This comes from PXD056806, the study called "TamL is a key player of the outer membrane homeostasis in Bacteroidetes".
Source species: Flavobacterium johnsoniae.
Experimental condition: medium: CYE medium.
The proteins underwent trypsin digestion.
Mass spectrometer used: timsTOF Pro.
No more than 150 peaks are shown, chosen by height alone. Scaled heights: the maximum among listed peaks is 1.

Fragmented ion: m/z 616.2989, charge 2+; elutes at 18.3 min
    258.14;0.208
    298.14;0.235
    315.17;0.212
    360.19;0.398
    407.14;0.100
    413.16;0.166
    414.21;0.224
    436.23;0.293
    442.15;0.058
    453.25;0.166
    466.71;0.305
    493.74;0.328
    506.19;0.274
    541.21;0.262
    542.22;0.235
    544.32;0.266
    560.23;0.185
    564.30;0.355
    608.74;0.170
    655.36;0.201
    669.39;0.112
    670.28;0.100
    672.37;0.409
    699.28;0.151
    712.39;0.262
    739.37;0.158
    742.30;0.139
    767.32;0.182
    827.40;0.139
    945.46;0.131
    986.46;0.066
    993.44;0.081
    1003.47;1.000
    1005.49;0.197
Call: EVSDEQLANAR
Estimated probability: 0.90
Molecular formula: C49H82N16O21; Matched intensity: 41%; Cleavages seen: 4 of 10; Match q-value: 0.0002
Peak annotations: 298.14 = b3-H2O, 413.16 = b4-H2O, 414.21 = y4-NH3, 493.74 = y9-NH3++, 544.32 = y5, 560.23 = b5, 655.36 = y6-NH3, 670.28 = b6-H2O, 672.37 = y6, 986.46 = b9, 1003.47 = y9